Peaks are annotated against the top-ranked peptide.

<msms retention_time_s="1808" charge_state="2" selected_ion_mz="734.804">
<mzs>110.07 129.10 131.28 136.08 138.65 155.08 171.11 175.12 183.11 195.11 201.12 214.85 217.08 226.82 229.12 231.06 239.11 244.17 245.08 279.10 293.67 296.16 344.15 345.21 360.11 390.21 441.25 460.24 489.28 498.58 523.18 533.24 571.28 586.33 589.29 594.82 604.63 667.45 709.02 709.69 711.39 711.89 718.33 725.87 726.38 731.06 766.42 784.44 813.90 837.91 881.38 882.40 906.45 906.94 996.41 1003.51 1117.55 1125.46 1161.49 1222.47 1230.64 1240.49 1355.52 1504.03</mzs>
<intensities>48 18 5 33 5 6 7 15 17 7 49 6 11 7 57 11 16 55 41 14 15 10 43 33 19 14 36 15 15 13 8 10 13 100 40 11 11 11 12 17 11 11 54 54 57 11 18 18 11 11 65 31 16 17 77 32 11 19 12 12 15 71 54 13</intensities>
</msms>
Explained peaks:
ion	m/z
y2	244.17
y3	345.21
y4	460.24
y5	589.29
y6	718.33
y7	881.38
y8	996.41
y9	1125.46
y10	1240.49
y11	1355.52
b2	229.12
b3	344.15
y1-H2O	129.10
y5-H2O	571.28
y10-H2O	1222.47
a2	201.12
internal-DT	217.08
internal-DD	231.06
internal-DE	245.08
internal-DY	279.10
internal-DDE	360.11
Imm-Y	136.08
Top candidate: LDDEDYEEDTPK
Probability: 99%
Alternative assignments: n/a
Modified residues: none
Backbone bonds with an ion: 10 of 11
Protein: Zinc finger protein ubi-d4 (DPF2, Q92785)
Location: 167-178
Species: Homo sapiens
Measured neutral mass: 1467.593 Da

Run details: The sample derives from Homo sapiens. Fragmentation mode: HCD.